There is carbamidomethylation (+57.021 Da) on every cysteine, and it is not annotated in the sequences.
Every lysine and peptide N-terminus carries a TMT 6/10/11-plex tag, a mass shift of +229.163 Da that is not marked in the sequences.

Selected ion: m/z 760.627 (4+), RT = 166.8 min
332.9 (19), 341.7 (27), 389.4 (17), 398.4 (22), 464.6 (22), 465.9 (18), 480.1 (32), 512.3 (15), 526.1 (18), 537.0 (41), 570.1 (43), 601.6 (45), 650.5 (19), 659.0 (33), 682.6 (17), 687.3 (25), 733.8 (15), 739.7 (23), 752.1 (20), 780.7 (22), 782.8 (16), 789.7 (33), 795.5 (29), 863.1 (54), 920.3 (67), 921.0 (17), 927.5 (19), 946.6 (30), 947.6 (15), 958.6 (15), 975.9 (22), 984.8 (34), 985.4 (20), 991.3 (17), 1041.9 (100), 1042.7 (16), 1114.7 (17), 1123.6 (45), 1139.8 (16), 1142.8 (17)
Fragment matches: [(341.7, "b4^2+"), (398.4, "b5^2+"), (480.1, "b6^2+ or b2"), (512.3, "y4"), (537.0, "b7^2+"), (601.6, "b8^2+"), (682.6, "b4"), (782.8, "y13^2+"), (789.7, "b11^2+"), (795.5, "b5"), (920.3, "y15^2+"), (946.6, "y8"), (947.6, "y8 M+1"), (958.6, "b6"), (984.8, "y16^2+"), (991.3, "b14^2+"), (1041.9, "y17^2+")]
What it could be:
#1 LHDSLYNEDCTFQQLGTYIHSIR	near certain, 99%
Modifications: only the fixed ones
Chemical formula: C131[13C]4H204N35[15N]O42S
Share of listed intensity explained: 51%
Cleavages seen: 10 of 22
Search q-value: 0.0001
From protein: Anaphase-promoting complex subunit 1 (ANAPC1, Q9H1A4)
Organism: Homo sapiens
Residues whose order the peaks leave open: L1-S4, D9-C10, F12-Q14, G16-I19, H20-R23

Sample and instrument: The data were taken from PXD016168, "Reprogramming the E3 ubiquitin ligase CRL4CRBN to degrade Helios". The sample under study is from Homo sapiens. Conditions of this sample: run type: fraction series; strain: Jurkat; material: cells; health: T-cell acute lymphoblastic leukemia cell line; time: 4 hours; tmt channels: vehicle (DMSO) x3, ALV1 1 µM, ALV2 1 µM; fraction: 17. Enzyme used for proteolysis: trypsin. Fragment spectra were generated by CID and measured on Orbitrap Fusion Lumos. The fragment scans are low resolution (about ±0.5 m/z).